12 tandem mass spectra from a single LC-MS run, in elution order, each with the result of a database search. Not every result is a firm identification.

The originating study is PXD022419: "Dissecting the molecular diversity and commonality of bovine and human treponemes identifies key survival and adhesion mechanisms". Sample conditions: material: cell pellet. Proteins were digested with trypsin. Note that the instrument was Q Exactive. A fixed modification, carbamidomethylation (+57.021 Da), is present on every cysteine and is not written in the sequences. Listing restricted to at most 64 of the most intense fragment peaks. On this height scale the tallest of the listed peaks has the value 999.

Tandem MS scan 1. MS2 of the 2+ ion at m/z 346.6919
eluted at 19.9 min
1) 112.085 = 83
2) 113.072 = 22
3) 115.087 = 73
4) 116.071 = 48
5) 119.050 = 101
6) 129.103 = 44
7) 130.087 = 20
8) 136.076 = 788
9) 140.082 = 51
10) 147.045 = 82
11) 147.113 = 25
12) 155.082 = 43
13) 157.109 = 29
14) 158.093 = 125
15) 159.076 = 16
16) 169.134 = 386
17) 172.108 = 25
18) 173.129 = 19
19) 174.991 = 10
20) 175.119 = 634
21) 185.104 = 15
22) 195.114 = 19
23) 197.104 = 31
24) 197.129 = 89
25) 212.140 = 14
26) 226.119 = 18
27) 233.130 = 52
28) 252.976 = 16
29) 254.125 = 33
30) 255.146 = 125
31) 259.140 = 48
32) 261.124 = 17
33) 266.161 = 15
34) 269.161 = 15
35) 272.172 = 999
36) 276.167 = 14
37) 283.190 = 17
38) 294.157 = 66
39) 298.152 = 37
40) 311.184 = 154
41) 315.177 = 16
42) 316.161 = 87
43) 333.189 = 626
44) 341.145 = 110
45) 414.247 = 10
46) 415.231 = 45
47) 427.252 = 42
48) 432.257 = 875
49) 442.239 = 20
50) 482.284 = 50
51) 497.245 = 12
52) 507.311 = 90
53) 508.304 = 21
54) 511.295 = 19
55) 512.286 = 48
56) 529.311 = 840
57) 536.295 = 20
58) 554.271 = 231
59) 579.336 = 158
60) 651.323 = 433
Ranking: no confident match

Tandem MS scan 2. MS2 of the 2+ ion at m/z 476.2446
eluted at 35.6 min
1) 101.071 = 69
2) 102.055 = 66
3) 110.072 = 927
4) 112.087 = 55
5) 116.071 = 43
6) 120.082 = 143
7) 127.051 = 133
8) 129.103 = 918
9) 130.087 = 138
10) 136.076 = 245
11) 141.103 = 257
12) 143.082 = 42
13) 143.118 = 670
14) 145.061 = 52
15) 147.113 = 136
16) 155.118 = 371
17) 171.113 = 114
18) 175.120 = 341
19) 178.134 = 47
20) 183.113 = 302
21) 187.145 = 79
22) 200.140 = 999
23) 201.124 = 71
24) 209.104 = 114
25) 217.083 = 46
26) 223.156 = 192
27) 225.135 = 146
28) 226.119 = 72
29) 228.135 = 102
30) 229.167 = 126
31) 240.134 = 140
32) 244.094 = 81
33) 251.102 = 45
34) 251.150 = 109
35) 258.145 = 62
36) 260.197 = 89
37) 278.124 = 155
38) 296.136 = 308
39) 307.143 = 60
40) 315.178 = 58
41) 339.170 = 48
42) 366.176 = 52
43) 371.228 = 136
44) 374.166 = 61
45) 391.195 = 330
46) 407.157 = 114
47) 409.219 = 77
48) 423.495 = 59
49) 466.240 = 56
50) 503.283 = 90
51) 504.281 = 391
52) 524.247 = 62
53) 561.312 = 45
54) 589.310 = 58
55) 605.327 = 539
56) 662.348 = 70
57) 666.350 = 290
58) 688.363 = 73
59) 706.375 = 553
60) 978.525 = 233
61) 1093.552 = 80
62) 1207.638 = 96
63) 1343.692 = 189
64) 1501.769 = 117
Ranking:
1. GDIYNEIK | 75%
Marked peaks: y1-H2O 129.103; y5 666.350; Imm-Y 136.076; y1-NH3 130.087; y1 147.113; y3-H2O 371.228; y4 503.283; y2 260.197; Imm-E 102.055; a3 258.145; a2 145.061
Likely also present: NIGISAHIDSGKTTLSER [z=4] - y1 175.120; b2 228.135; y3 391.195; y4 504.281; y5 605.327; y6 706.375; y9 978.525; y10 1093.552; y12 1343.692; y14 1501.769

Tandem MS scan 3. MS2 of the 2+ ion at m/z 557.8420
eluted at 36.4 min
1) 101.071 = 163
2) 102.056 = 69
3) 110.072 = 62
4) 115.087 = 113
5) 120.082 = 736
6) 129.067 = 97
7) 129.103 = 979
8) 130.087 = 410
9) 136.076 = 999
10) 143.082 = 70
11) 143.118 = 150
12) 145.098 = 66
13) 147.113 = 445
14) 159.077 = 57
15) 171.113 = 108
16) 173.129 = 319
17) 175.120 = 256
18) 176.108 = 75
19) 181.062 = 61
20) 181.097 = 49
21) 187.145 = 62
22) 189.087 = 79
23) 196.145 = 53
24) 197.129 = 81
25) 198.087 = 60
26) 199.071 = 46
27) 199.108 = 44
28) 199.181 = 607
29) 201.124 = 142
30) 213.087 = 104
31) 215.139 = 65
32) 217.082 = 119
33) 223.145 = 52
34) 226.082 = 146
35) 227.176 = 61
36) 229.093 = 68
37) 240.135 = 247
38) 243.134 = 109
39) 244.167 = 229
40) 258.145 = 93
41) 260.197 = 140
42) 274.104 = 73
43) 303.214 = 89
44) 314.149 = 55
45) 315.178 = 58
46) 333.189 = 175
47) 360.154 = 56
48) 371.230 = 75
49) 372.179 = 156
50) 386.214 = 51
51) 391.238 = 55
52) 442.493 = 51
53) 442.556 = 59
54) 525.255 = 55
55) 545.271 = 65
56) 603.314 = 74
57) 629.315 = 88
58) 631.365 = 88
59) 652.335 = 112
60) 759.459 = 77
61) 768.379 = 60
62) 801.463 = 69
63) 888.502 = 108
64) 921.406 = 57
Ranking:
1. LIEKIEEIK | 80%
Marked peaks: y1-H2O 129.103; a2 199.181; y1 147.113; y1-NH3 130.087; int. IEE 372.179; y2 260.197; y7 888.502; y5 631.365; y6 759.459; y3-H2O 371.230; Imm-E 102.056; b2 227.176

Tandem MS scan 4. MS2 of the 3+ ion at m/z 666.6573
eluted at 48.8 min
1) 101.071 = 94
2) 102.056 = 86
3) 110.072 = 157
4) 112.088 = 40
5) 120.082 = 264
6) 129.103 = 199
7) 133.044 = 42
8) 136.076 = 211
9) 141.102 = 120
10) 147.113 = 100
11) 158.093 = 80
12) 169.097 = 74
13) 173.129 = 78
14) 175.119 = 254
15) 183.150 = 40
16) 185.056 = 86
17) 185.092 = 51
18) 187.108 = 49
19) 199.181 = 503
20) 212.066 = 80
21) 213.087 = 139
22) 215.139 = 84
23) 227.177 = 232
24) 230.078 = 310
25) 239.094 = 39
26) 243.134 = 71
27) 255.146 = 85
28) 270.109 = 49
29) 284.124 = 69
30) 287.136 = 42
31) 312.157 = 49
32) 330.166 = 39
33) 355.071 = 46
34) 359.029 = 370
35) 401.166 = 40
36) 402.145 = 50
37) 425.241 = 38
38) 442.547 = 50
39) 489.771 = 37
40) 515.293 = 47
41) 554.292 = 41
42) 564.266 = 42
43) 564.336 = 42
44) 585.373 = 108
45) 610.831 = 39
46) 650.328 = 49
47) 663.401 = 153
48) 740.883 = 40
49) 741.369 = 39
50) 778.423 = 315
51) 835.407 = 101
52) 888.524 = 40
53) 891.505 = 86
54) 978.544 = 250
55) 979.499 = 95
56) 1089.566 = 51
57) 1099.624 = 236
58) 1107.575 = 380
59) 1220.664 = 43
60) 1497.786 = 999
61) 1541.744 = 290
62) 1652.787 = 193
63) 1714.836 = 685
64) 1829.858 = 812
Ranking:
1. APDGCPWDREQTPLSLR | 55%
Marked peaks: y12 1497.786; y15 1829.858; y14 1714.836; y1 175.119; y9 1099.624; a2 141.102; y5 585.373; Imm-Q 101.071; Imm-E 102.056; y1-NH3 158.093; b2 169.097; b3 284.124; int. PDG 270.109; Imm-C(cam) 133.044; Imm-R-NH3 112.088; y12-NH3²⁺ 740.883
Likely also present: ILESIDVFNRK [z=2] - y1 147.113; b2 227.177; y6 778.423; y7 891.505; y8 978.544; y9 1107.575; y10 1220.664

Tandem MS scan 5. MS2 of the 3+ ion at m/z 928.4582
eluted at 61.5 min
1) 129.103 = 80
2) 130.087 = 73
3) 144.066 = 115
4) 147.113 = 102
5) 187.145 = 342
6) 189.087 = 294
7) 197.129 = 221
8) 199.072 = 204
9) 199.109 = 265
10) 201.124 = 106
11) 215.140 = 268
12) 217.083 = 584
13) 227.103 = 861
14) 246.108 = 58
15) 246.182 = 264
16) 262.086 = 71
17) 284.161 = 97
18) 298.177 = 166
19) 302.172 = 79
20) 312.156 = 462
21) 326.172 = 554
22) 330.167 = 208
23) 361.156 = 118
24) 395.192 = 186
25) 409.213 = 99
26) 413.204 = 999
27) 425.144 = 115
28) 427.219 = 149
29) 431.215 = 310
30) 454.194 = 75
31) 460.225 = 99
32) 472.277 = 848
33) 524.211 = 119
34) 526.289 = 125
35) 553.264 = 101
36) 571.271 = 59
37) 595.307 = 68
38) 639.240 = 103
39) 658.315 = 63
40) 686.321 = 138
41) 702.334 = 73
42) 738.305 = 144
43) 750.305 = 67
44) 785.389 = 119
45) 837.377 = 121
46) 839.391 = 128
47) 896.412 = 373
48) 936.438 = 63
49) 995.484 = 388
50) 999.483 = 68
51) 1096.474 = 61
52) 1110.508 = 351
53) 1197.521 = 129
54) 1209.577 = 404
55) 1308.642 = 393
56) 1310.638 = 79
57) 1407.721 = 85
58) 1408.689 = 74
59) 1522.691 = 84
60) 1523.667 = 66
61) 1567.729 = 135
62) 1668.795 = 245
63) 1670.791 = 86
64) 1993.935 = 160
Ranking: no reliable match

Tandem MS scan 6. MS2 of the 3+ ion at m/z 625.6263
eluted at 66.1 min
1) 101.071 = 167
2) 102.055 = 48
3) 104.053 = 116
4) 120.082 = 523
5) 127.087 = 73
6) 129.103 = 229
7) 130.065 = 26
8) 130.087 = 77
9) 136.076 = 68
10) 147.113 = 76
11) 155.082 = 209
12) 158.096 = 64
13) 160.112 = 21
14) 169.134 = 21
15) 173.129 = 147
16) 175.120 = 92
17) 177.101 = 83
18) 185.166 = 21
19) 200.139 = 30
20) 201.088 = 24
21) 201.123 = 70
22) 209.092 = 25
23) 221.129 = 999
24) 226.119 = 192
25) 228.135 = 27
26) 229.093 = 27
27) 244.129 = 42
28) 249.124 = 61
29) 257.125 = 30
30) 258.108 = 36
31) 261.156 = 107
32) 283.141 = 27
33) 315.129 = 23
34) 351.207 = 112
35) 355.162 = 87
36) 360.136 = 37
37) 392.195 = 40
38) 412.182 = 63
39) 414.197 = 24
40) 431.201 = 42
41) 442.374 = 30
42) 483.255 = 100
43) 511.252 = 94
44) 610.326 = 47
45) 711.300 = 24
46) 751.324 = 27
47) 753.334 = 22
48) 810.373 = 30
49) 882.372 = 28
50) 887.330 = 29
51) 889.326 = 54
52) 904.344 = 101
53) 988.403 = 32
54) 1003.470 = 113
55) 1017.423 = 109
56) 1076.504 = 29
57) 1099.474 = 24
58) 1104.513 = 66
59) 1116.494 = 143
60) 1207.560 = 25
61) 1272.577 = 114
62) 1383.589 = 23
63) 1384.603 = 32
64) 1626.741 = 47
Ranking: unassigned

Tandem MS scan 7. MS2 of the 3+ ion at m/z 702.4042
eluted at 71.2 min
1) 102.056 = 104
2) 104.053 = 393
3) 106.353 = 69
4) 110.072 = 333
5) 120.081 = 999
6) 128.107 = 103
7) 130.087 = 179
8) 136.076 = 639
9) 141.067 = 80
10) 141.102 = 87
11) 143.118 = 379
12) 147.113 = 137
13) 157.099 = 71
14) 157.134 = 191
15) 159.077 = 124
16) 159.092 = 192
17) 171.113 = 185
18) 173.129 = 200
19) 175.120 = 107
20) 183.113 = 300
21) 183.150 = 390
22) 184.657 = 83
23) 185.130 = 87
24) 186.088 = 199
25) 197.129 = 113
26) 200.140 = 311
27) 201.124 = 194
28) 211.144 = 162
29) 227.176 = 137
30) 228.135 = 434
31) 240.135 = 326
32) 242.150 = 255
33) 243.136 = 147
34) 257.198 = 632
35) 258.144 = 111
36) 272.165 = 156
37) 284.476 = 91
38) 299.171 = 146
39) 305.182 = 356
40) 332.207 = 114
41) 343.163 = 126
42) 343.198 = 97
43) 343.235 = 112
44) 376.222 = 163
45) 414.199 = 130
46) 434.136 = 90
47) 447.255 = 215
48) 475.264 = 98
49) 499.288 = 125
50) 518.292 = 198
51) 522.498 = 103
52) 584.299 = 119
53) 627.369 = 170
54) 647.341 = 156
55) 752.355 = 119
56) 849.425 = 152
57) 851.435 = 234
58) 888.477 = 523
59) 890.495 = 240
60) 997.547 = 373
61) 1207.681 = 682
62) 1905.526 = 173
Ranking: unknown

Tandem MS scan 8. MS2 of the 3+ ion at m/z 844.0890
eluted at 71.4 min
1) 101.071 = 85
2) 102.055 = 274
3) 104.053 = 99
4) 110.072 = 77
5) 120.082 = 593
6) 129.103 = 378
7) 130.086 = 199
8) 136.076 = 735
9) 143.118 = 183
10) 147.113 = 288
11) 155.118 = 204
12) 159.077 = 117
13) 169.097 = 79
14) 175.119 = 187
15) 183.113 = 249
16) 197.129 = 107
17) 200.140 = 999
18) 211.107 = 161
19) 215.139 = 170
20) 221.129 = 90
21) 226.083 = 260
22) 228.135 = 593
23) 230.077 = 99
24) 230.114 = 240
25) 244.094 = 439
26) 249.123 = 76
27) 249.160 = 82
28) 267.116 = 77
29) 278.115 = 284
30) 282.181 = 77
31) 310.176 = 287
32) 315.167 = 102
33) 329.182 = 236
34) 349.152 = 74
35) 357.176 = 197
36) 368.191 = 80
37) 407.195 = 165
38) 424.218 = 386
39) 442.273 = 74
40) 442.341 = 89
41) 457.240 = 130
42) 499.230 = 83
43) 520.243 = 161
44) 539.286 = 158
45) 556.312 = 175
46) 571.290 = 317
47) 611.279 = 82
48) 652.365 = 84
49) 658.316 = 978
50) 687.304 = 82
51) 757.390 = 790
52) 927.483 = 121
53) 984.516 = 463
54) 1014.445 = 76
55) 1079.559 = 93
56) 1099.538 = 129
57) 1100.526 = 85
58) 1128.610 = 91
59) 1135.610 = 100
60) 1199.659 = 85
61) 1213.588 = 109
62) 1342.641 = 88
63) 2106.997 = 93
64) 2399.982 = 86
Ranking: none found

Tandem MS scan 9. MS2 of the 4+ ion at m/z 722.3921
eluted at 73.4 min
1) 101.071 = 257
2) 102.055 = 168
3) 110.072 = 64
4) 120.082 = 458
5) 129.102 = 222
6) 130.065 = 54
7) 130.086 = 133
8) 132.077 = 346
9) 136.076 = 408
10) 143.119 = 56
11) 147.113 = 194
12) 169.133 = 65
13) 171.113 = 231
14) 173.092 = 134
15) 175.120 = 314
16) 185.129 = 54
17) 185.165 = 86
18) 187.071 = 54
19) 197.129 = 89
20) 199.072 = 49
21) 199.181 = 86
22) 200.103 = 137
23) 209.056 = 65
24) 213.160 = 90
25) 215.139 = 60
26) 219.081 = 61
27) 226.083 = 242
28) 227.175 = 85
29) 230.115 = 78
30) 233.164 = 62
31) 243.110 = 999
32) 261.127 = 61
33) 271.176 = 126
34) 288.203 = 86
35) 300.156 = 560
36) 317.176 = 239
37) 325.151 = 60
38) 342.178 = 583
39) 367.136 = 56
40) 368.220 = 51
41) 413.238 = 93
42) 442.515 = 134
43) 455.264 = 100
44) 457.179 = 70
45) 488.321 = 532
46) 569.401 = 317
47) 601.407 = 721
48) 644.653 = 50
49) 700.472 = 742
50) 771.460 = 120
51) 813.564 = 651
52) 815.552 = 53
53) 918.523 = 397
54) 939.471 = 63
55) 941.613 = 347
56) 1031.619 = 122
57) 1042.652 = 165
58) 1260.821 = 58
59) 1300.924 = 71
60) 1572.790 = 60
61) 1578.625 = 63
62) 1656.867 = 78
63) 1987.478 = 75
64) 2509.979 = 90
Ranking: no confident match
Part of the spectrum fits: NQVLAQSGTAM(+15.99)LAQANNNTQLVLSLLR [z=4] - y1 175.120; b2 243.110; y2 288.203; b3 342.178; b4 455.264; y4 488.321; y5 601.407; y6 700.472; y8 941.613

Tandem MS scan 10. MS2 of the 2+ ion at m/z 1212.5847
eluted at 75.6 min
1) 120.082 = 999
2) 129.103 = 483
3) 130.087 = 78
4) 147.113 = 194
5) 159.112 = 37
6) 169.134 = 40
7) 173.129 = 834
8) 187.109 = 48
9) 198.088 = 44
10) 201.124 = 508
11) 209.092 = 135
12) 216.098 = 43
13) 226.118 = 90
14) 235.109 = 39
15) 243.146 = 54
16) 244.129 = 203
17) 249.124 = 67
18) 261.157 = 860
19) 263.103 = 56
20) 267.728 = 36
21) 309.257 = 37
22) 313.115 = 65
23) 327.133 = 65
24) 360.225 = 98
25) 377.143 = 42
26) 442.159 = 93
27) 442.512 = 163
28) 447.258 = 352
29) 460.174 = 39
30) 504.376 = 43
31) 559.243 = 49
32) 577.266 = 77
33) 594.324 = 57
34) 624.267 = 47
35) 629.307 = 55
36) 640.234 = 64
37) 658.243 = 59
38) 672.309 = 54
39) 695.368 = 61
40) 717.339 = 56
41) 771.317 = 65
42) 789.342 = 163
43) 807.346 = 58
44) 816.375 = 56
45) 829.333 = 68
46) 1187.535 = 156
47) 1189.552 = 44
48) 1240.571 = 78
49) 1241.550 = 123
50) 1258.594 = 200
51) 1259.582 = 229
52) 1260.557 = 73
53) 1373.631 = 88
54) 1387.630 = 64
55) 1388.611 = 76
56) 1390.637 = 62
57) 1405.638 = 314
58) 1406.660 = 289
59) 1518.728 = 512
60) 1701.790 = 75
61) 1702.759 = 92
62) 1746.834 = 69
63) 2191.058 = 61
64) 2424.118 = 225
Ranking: no reliable match

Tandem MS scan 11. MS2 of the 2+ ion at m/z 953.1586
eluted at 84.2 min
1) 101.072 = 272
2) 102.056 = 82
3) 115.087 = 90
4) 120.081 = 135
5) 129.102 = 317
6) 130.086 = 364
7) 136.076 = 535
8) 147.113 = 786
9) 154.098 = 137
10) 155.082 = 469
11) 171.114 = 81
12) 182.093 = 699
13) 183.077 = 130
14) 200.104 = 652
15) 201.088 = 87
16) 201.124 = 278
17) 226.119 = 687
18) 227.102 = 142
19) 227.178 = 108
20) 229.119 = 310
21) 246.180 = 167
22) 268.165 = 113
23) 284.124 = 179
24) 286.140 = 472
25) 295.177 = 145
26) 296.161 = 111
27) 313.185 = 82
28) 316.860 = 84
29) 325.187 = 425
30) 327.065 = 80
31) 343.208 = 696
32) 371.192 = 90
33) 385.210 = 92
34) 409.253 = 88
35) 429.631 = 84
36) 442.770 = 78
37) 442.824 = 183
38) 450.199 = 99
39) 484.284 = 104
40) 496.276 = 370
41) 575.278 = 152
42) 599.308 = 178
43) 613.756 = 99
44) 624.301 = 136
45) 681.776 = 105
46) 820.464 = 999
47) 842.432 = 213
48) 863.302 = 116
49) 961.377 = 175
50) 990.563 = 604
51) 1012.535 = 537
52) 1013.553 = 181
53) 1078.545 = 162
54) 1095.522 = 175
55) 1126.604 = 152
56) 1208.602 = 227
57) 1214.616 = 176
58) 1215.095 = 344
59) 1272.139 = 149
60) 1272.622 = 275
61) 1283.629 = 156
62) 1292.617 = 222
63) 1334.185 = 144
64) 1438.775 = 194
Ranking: no peptide assigned

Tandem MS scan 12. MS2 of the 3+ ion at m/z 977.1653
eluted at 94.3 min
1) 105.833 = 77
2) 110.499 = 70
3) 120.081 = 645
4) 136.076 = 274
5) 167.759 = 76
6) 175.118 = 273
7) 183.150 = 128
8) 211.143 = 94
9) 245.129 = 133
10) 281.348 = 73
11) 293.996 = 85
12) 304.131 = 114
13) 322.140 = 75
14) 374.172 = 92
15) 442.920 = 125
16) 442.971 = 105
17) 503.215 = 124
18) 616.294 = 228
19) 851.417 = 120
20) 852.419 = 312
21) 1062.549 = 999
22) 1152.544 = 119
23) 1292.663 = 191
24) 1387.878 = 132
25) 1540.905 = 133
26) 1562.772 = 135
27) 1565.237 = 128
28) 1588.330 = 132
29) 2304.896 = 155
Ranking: no peptide assigned